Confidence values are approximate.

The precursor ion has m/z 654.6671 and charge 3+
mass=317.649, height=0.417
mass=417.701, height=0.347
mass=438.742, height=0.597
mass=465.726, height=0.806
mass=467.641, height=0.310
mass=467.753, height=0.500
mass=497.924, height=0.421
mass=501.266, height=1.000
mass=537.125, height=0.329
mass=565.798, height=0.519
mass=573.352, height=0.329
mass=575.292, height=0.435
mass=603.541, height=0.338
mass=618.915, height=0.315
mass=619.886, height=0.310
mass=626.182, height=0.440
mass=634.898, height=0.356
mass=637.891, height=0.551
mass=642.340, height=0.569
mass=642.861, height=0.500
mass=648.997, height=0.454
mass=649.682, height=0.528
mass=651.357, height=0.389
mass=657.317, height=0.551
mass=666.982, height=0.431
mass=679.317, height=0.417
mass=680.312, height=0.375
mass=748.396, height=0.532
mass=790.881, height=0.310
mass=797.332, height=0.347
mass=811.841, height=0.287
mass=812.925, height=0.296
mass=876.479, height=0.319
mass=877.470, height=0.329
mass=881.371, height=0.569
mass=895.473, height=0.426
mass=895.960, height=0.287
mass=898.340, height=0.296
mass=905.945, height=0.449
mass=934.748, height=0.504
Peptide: LHGDQGAPGPVGPAGPRGPAGP, possible, 60%
Measured neutral mass: 1960.979 Da
Assignments: {"465.726": "b10++", "438.742": "y10++", "642.340": "y15++", "648.997": "precursor-NH3+++", "895.473": "b20++", "679.317": "b7", "651.357": "y7", "876.479": "y10"}

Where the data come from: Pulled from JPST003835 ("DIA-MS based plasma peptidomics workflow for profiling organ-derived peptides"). Organism: Mus musculus. No protease was used to prepare these peptides. Source instrument: timsTOF HT.